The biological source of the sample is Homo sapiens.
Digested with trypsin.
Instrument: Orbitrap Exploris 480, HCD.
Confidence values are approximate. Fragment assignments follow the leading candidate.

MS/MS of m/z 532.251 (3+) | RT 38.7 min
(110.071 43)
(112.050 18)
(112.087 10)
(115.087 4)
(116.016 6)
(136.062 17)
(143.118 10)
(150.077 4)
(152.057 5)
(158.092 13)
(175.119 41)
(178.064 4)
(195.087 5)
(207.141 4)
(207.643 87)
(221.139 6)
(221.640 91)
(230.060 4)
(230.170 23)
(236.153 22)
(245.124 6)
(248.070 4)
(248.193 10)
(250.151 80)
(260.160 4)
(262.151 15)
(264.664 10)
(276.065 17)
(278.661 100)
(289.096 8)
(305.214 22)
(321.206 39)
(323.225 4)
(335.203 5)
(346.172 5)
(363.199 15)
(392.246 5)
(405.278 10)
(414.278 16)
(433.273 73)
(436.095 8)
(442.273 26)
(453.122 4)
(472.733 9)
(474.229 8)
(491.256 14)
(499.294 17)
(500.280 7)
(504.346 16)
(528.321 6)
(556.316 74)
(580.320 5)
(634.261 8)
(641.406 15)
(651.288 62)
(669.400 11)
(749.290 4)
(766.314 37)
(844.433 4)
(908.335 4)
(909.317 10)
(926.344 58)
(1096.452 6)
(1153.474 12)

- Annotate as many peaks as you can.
  110.071 immonium H
112.087 immonium R-NH3
158.092 y1-NH3
175.119 y1
221.640 b1++
245.124 y2-NH3
248.070 int C(cam)D-CO
250.151 b2++
262.151 y2
276.065 int C(cam)D
278.661 b3++
289.096 int C(cam)Q
305.214 tag ion
335.203 b4++
346.172 y3-NH3
363.199 y3
414.278 a1
436.095 int C(cam)DC(cam)
442.273 b1
472.733 b6++
474.229 y4-NH3
491.256 y4
499.294 b2
528.321 a3
556.316 b3
634.261 y5-NH3
641.406 a4
651.288 y5
669.400 b4
749.290 y6-NH3
766.314 y6
908.335 y7-H2O
909.317 y7-NH3
926.344 y7
1096.452 y9
1153.474 y10

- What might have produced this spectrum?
  (tmtpro)-HGGIC(cam)DC(cam)QTSR
Confidence in the match: near certain
Could also be: -

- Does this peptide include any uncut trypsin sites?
  None were missed.